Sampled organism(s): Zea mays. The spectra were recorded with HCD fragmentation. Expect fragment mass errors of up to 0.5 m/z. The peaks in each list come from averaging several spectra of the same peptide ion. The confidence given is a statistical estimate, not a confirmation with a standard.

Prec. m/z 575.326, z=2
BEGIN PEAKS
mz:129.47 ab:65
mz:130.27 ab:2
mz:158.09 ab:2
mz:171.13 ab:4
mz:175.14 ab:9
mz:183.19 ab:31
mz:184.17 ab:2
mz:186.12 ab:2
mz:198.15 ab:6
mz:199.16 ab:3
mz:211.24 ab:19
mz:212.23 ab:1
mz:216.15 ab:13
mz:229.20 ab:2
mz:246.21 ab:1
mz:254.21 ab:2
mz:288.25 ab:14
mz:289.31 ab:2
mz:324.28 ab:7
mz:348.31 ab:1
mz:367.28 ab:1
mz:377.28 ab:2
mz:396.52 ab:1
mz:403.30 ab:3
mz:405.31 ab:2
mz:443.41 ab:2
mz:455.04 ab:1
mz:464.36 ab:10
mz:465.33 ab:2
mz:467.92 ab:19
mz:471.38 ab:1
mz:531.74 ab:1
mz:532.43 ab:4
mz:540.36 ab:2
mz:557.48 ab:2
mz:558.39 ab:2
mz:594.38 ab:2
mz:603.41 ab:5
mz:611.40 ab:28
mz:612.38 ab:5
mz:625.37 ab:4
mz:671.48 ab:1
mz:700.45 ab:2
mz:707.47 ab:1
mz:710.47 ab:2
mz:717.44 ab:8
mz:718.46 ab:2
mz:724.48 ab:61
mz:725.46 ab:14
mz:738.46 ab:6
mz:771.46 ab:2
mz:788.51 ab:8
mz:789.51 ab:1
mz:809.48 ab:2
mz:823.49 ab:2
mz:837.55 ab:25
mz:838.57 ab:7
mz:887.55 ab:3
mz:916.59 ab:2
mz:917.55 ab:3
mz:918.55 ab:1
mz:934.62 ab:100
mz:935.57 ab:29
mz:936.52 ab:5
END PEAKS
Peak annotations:
m/z 175.14: y1
m/z 464.36: y4
m/z 611.40: y5
m/z 724.48: y6
m/z 837.55: y7
m/z 934.62: y8
m/z 467.92: y8++
m/z 216.15: b2
m/z 158.09: y1-NH3
m/z 917.55: y8-NH3
m/z 198.15: b2-H2O
m/z 887.55: b8-NH3
m/z 465.33: y4 isotope
m/z 612.38: y5 isotope
m/z 725.46: y6 isotope
m/z 838.57: y7 isotope
m/z 918.55: y8-NH3 isotope
m/z 935.57: y8 isotope
Suggested sequence: SKPILFSMAR
Confidence: 99%
Runners-up: none close
Modifications: none | Chemical formula: C52H88N14O13S | Matched intensity: 58% | Backbone bonds with an ion: 6 of 9 | Residues the ladder does not order: S1-K2, S7-A9